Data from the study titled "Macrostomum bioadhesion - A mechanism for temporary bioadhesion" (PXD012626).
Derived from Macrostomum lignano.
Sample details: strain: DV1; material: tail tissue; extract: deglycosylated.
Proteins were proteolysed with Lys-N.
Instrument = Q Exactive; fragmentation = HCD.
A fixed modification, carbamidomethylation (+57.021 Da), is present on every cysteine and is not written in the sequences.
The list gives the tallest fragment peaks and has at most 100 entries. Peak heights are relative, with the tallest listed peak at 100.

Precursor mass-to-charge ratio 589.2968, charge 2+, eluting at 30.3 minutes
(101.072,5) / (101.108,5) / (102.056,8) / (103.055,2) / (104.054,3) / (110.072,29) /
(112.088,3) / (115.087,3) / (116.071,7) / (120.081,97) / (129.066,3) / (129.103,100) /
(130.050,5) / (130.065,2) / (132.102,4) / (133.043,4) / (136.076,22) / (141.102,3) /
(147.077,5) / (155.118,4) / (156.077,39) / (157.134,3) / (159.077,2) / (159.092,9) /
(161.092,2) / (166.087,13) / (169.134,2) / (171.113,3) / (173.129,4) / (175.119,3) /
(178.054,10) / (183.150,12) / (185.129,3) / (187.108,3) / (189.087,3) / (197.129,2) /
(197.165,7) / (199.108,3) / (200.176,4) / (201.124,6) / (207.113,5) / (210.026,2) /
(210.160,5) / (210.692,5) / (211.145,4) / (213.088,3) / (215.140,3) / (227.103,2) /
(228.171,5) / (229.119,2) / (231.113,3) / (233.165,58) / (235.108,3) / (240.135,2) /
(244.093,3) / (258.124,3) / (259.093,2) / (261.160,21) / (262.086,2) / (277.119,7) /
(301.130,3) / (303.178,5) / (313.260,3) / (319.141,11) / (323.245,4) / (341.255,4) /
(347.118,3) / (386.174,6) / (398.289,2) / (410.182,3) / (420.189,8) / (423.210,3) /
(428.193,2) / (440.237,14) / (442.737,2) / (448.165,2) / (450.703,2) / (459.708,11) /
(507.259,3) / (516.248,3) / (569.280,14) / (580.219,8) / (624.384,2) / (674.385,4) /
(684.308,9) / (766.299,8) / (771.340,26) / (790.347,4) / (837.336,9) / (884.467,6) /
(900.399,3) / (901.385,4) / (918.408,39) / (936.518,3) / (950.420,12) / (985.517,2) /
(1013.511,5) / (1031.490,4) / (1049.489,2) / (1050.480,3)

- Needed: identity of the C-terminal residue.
  H, histidine.

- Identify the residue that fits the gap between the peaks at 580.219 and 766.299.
  The match is tryptophan (W): gap 186.080, residue mass 186.079.

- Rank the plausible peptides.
  KVIAWCTYH
Match confidence: 0.99
Alternative assignments: none

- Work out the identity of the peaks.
  m/z 156.077: y1
m/z 319.141: y2
m/z 420.189: y3
m/z 580.219: y4
m/z 766.299: y5
m/z 837.336: y6
m/z 950.420: y7
m/z 1049.489: y8
m/z 228.171: b2
m/z 341.255: b3
m/z 301.130: y2-18
m/z 516.248: y8-18^2
m/z 210.160: b2-18
m/z 211.145: b2-17
m/z 323.245: b3-18
m/z 101.108: a1
m/z 200.176: a2
m/z 313.260: a3
m/z 448.165: WCT internal
m/z 110.072: immonium H
m/z 133.043: immonium C(cam)
m/z 136.076: immonium Y
m/z 159.092: immonium W